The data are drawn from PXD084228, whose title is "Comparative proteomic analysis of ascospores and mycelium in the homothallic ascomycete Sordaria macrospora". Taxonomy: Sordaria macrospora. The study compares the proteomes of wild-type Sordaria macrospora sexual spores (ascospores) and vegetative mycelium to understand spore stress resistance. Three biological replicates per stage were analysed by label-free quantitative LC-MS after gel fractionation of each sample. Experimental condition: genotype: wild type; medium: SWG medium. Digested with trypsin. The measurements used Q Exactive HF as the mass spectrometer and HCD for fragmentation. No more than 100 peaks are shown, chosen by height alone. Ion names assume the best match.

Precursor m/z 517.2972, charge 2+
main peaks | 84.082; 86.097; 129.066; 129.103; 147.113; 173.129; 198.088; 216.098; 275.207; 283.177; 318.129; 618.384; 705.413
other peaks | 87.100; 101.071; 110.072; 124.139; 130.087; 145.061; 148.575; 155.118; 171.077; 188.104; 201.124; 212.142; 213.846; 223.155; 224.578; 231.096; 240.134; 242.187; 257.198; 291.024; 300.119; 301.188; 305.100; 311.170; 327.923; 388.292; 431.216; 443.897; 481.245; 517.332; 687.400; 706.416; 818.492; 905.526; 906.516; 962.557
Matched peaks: 147.113 -> y1 | 275.207 -> y2 | 388.292 -> y3 | 618.384 -> y5 | 705.413 -> y6 | 818.492 -> y7 | 905.526 -> y8 | 962.557 -> y9 | 129.066 -> b2 | 216.098 -> b3 | 129.103 -> y1-H2O | 130.087 -> y1-NH3 | 257.198 -> y2-H2O | 687.400 -> y6-H2O | 198.088 -> b3-H2O | 311.170 -> b4-H2O | 101.071 -> a2 | 188.104 -> a3 | 145.061 -> int. GS | 173.129 -> int. SL-CO | 201.124 -> int. SL | 231.096 -> int. TE | 242.187 -> int. IK | 300.119 -> int. STE-H2O | 318.129 -> int. STE | 431.216 -> int. LSTE | 84.082 -> imm. K-NH3 | 86.097 -> imm. L/I | 87.100 -> imm. L/I isotope | 706.416 -> y6 isotope
Top hit: AGSLSTEIKK (99%)
Modifications: none; Formula: C44H80N12O16; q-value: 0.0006; Protein: CENP-V/GFA domain-containing protein (SMACR_06573, A0A8S8ZSD7); Position in protein: 98-107